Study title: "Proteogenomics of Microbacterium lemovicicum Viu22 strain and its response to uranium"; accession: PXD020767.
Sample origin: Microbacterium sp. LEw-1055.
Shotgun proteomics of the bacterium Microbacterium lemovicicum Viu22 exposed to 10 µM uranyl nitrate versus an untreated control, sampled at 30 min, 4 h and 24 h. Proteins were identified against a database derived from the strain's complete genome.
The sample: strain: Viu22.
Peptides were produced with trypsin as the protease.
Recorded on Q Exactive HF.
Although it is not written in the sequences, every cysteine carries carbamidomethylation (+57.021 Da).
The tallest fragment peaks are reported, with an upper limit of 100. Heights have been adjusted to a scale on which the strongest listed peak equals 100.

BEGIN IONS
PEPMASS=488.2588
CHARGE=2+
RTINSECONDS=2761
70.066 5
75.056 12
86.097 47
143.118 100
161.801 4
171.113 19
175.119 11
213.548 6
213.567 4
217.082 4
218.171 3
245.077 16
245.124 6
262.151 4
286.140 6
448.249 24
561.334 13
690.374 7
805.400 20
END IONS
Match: GIDEISVSR (0.99)
Formula: C40H70N12O16
Monoisotopic mass: 974.5033 Da
Bond coverage: 6 of 8
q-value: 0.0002
Measured neutral mass: 974.503 Da
Order taken from the database: G1-I2, S6-V7
Peak labels: a2 143.118, immonium L/I 86.097, y4 448.249, y7 805.400, b2 171.113, int DE 245.077, y5 561.334, y1 175.119, y6 690.374, y2-17 245.124, b3 286.140, int DE-28 217.082, y2 262.151